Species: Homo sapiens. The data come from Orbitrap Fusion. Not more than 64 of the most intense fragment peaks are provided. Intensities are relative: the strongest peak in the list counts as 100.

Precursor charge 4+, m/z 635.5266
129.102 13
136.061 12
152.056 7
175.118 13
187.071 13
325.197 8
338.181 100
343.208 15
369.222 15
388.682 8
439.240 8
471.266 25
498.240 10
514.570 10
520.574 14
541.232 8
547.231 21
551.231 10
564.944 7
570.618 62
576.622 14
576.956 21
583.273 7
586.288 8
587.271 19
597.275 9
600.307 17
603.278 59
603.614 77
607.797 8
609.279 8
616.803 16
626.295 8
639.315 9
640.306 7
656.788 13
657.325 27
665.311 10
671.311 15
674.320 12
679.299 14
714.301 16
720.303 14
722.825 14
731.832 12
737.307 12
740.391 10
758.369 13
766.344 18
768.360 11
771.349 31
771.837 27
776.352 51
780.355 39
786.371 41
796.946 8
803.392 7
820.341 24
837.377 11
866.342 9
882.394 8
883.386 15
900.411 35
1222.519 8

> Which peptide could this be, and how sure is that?
RSVQEGENPDDGVRGS[Phospho]PPEDYR
Estimated confidence: 99%

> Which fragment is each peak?
y1 = 175.12 | y2 = 338.18 | y5 = 679.30 | y6 = 776.35 | y6++ = 388.68 | y11++ = 656.79 | y12++ = 714.30 | y14++ = 820.34 | y14+++ = 547.23 | b3 = 343.21 | b4 = 471.27 | b5 = 600.31 | b6 = 657.33 | b7 = 786.37 | b8 = 900.41 | y11-H3PO4++ = 607.80 | y12-H3PO4++ = 665.31 | y13-H3PO4++ = 722.83 | y14-H3PO4++ = 771.35 | b3-H2O = 325.20 | b5-NH3 = 583.27 | b6-H2O = 639.32 | b6-NH3 = 640.31 | b7-H2O = 768.36 | b8-NH3 = 883.39 | a7 = 758.37 | int EG = 187.07

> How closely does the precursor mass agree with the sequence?
Referenced to the computed m/z of 635.5266, the error is 0.0 ppm.

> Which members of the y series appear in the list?
y1, y2, y5, y6, y11, y12 and y14.

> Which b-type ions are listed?
b3, b4, b5, b6, b7 and b8.